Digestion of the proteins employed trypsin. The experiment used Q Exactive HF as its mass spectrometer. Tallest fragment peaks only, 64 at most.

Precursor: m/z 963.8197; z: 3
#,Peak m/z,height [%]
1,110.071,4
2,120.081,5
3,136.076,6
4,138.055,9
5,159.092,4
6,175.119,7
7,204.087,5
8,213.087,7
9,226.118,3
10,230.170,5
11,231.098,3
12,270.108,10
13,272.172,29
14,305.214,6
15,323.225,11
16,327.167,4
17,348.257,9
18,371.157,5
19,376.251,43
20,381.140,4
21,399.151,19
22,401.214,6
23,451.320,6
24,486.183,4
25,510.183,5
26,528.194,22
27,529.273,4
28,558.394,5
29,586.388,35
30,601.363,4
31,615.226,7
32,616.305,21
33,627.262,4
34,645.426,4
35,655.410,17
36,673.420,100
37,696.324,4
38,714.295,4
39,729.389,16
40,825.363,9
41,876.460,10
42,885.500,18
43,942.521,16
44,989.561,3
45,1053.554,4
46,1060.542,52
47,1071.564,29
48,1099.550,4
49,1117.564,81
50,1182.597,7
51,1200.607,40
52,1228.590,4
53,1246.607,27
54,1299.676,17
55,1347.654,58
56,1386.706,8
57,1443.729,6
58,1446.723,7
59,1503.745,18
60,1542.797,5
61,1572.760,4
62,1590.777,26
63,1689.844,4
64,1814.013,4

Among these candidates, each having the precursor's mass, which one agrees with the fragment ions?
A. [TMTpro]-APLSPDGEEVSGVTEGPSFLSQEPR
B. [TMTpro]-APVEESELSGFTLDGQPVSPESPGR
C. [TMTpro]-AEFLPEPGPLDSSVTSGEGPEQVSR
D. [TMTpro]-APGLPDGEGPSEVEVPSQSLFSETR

Choice A, [TMTpro]-APLSPDGEEVSGVTEGPSFLSQEPR.

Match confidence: 99%
What each peak is:
673.420	b4
1117.564	y10
1347.654	y12
1060.542	y9
376.251	b1
1200.607	b9
586.388	b3
272.172	y2
1071.564	b8
1246.607	y11
1590.777	y15
528.194	int(PDGEE)
616.305	y5
399.151	int(PDGE)
885.500	b6
1503.745	y14
1299.676	b10
655.410	b4-H2O
942.521	b7
729.389	y6
876.460	y7
270.108	int(PDG)
348.257	a1
1386.706	b11
1446.723	y13
1182.597	b9-H2O
175.119	y1
213.087	int(PD)
1443.729	b12
305.214	intact tag
401.214	y3
371.157	int(EGPS)
120.081	Imm-F
1542.797	b13
558.394	a3
645.426	a4
627.262	int(PDGEEV)
1228.590	y11-H2O
1689.844	y16
1053.554	b8-H2O
1572.760	y15-H2O
529.273	y4
1099.550	y10-H2O
231.098	int(TE)